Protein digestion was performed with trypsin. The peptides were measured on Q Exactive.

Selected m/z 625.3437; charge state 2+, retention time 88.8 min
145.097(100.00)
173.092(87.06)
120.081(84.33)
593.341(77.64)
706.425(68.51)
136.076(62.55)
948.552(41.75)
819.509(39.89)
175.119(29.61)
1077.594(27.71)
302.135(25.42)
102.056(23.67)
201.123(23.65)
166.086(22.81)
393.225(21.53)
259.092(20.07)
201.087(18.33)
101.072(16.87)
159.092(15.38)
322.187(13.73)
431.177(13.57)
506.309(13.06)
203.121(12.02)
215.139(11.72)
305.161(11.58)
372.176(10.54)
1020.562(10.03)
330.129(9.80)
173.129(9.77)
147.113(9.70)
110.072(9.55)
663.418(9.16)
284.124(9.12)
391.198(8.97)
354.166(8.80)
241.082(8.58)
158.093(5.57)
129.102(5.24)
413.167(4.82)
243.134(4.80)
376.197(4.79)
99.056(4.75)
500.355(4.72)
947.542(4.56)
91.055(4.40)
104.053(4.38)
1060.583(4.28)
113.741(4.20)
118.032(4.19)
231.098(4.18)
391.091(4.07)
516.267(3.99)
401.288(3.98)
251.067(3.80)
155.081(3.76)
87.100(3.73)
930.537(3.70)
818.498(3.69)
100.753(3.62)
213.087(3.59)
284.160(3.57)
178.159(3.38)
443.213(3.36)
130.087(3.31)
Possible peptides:
1) TAEELLSIAFR (prob. 0.99)
PTMs: none | Matched intensity: 77% | Bond coverage: 9 of 10 | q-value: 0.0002
Peaks accounted for:
  145.097 a2
  173.092 b2
  120.081 imm. F
  593.341 y5
  706.425 y6
  948.552 y8
  819.509 y7
  175.119 y1
  1077.594 y9
  302.135 b3
  102.056 imm. E
  201.123 internal-LS
  393.225 y3
  259.092 internal-EE
  201.087 internal-AE
  322.187 y2
  431.177 b4
  506.309 y4
  215.139 internal-EL-CO
  305.161 y2-NH3
  372.176 internal-EEL
  330.129 internal-AEE
  173.129 internal-LS-CO
  284.124 b3-H2O
  354.166 internal-EEL-H2O
  241.082 internal-EE-H2O
  158.093 y1-NH3
  413.167 b4-H2O
  243.134 internal-EL
  376.197 y3-NH3
  231.098 internal-EE-CO
  155.081 b2-H2O
  930.537 y8-H2O
  443.213 internal-AEEL
Probably co-isolated: EVGGGWYVLLR (2+, m/z 624.84): y3 401.288, y4 500.355, y5 663.418, y9 1020.562